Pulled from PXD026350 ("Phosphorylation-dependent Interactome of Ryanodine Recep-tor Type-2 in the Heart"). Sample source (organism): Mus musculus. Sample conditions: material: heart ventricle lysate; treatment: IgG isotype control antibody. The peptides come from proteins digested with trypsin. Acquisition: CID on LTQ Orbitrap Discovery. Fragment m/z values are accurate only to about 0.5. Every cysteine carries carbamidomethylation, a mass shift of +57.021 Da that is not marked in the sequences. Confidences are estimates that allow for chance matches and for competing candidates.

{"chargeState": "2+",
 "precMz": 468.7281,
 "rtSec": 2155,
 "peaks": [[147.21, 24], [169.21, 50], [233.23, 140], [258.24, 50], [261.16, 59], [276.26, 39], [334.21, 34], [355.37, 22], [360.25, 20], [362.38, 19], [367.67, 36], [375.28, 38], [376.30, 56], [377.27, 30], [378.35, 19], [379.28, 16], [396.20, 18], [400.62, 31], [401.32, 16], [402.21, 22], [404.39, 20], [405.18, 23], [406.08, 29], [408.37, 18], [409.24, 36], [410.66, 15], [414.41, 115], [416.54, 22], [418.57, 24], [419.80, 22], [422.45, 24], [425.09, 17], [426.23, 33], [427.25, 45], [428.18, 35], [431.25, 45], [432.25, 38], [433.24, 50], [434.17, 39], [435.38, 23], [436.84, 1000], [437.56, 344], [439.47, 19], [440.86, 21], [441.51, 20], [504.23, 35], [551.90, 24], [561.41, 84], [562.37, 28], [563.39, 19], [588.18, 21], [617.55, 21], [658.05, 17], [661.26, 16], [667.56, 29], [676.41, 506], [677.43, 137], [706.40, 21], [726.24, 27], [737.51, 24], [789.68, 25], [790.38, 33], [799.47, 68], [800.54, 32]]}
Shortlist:
1) M(+15.99)IDWVEK, 99%
Molecular formula: C42H65N9O13S
Theoretical neutral mass: 935.4423 Da
Matched intensity: 29%
Bond coverage: 5 of 6
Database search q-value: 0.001
From protein: ATP synthase peripheral stalk subunit b, mitochondrial (Atp5pb, Q9CQQ7)
Taxon: Mus musculus
Observed mass: 935.442 Da
Cleavage: one end was not made by the enzyme
Order not fixed by the main ion series: M1-I2
Peaks accounted for:
  147.21 y1
  276.26 y2
  375.28 y3
  561.41 y4
  676.41 y5
  261.16 b2
  376.30 b3
  790.38 b6
  258.24 y2-H2O
  233.23 a2
  677.43 y5 isotope